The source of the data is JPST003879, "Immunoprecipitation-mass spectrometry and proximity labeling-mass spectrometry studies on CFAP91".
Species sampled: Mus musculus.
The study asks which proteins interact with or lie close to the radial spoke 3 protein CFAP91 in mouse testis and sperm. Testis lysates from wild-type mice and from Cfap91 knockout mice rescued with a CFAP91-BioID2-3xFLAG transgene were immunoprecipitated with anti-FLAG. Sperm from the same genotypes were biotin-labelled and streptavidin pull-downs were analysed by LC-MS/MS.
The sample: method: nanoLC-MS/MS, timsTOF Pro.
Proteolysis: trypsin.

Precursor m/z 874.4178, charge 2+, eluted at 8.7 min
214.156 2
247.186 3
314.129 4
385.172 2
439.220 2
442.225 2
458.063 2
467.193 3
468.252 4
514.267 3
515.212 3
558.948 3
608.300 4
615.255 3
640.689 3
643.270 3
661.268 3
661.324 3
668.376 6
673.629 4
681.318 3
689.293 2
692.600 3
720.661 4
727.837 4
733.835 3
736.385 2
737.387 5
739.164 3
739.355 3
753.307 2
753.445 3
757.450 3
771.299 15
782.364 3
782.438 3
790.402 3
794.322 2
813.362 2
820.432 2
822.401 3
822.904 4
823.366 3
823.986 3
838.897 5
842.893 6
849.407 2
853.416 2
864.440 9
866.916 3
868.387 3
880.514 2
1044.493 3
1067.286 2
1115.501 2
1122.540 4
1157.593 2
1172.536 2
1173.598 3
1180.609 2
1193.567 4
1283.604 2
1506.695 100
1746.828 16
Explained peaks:
ion	m/z
y3 +YEK	439.220
y6 +PSL	736.385
y7 +Q	864.440
y9 +EE	1122.540
y10 +A	1193.567
y13 +PES	1506.695
b4	468.252
b6-H2O	608.300
a2	214.156
PESA internal	385.172
Likeliest peptide: [+57.0215]-ALPESAEEQPSLYEK (very low, 35%)
Precursor neutral mass: 1746.821 Da